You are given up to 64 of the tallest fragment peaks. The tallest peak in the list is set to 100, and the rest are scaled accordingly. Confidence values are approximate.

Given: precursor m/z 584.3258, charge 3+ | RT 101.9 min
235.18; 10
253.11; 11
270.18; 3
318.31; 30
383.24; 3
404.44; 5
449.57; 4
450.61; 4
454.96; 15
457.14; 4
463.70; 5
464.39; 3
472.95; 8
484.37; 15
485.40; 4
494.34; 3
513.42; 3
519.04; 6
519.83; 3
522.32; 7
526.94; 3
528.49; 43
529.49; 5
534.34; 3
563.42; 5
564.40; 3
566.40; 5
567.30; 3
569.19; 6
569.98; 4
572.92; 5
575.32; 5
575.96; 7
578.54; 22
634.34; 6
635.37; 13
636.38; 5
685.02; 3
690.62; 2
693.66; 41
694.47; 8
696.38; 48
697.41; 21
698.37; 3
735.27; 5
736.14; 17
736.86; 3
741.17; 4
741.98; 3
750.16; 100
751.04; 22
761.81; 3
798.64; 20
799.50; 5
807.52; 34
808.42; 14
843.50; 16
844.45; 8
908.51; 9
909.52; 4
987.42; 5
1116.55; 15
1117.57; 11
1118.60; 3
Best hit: RITLPDFTGDLRIPH (prob. 99%)
Mods: none; Formula: C79H127N23O22; Calculated mass: 1749.9526 Da; Error: +1.7 ppm; Backbone bonds with an ion: 10 of 14; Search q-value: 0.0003; From protein: Lipopolysaccharide-binding protein (LBP, P18428); Residues: 56-70; Specificity: one end was not made by the enzyme; Order not shown by the fragments: R1-I2, T3-L4, P5-D6, G9-D10
Peak assignments: 750.16 b13^2, 696.38 b6, 528.49 y9^2, 693.66 b12^2, 807.52 y7, 318.31 y5^2, 578.54 p-H2O^3, 697.41 b6+i, 798.64 b14^2, 843.50 b7, 454.96 y8^2, 484.37 b4, 1116.55 b10, 808.42 y7+i, 635.37 y5, 253.11 y2, 1117.57 b10+i, 235.18 y2-H2O, 908.51 y8, 844.45 b7+i, 472.95 b8^2, 522.32 y4, 634.34 y11^2, 563.42 b5-H2O, 636.38 y5+i, 404.44 y7^2, 909.52 y8+i, 485.40 b4+i, 270.18 b2

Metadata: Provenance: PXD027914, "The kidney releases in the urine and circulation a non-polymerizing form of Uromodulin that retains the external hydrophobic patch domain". Derived from Homo sapiens. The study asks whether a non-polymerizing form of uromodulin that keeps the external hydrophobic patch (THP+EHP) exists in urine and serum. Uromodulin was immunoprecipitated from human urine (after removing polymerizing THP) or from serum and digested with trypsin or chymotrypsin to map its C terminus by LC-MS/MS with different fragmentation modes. Sample details: method: Orbitrap Fusion Lumos, chymotrypsin digest, CID. Digestion enzyme: chymotrypsin. Fragmentation = CID. Expect fragment mass errors of up to 0.5 m/z.